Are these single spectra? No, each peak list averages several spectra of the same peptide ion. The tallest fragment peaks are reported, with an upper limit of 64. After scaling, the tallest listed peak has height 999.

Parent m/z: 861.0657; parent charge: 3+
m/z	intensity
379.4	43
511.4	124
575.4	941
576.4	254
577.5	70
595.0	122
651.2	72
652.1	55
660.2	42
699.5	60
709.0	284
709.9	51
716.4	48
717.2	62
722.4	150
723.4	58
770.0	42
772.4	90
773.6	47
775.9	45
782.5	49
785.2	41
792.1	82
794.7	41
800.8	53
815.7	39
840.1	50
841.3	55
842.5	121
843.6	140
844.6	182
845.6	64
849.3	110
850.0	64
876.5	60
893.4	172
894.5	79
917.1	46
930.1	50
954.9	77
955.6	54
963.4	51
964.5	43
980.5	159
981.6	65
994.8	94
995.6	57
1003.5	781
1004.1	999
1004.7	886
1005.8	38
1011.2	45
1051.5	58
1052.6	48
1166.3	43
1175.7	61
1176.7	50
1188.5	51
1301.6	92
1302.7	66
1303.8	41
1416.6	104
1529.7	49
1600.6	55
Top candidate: [Acetyl]-MISRSYT[Phospho]NLLDLASGN[Deamidated]FPVM[Oxidation]GR
Estimated confidence: 75%
Runners-up: [Acetyl]-MIS[Phospho]RSYTN[Deamidated]LLDLASGNFPVM[Oxidation]GR (confidence 10%); [Acetyl]-MISRS[Phospho]YTN[Deamidated]LLDLASGNFPVM[Oxidation]GR (confidence 5%)
Positional isomers that this scan does not fully resolve.
Identified fragments for the first candidate: 1004.1 -> b17++, 575.4 -> y5, 1003.5 -> b18-H3PO4++, 709.0 -> b11++, 576.4 -> y5 isotope, 844.6 -> b14++, 722.4 -> y6, 595.0 -> b9++, 1416.6 -> b11, 1301.6 -> b10, 792.1 -> b13-H2O++, 954.9 -> b17-H3PO4++, 1302.7 -> b10 isotope, 1175.7 -> b20++, 876.5 -> y8-H2O, 723.4 -> y6 isotope, 1188.5 -> b9, 963.4 -> y9-H2O, 1529.7 -> b12, 716.4 -> b12-H3PO4++

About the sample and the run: Sample source (organism): Arabidopsis thaliana. Fragmentation was carried out by CID. Fragment tolerance: 0.5 m/z.